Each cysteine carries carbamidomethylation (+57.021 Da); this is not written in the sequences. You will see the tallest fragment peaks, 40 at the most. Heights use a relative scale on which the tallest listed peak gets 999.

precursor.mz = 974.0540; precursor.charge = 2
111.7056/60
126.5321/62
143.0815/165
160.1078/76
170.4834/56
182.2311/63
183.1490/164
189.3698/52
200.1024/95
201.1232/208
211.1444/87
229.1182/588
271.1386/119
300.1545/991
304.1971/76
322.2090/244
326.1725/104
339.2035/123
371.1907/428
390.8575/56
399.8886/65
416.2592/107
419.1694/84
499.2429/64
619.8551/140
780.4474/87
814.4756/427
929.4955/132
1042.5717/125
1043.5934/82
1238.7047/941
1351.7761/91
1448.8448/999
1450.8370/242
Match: DLAAQPIPVLDGELVGALR
Match probability: 0.99
Modified residues: none
Intensity explained: 82%
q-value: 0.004
Order not fixed by the main ion series: D1-L2, P8-V9, G12-V15, G16-R19
Fragment ions:
| m/z | ion |
|---|---|
| 416.2592 | y4 |
| 814.4756 | y8 |
| 929.4955 | y9 |
| 1042.5717 | y10 |
| 1238.7047 | y12 |
| 619.8551 | y12^2+ |
| 1351.7761 | y13 |
| 1448.8448 | y14 |
| 229.1182 | b2 |
| 300.1545 | b3 |
| 371.1907 | b4 |
| 499.2429 | b5 |
| 780.4474 | y15-NH3^2+ |
| 201.1232 | a2 |
| 143.0815 | internal-AA |
| 183.1490 | internal-PI-CO |
| 200.1024 | internal-AQ |
| 211.1444 | internal-PI |
| 271.1386 | internal-AAQ |
| 339.2035 | internal-QPI |

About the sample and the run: The enzyme used for digestion was trypsin. The instrument was Q Exactive, and the fragmentation method was HCD.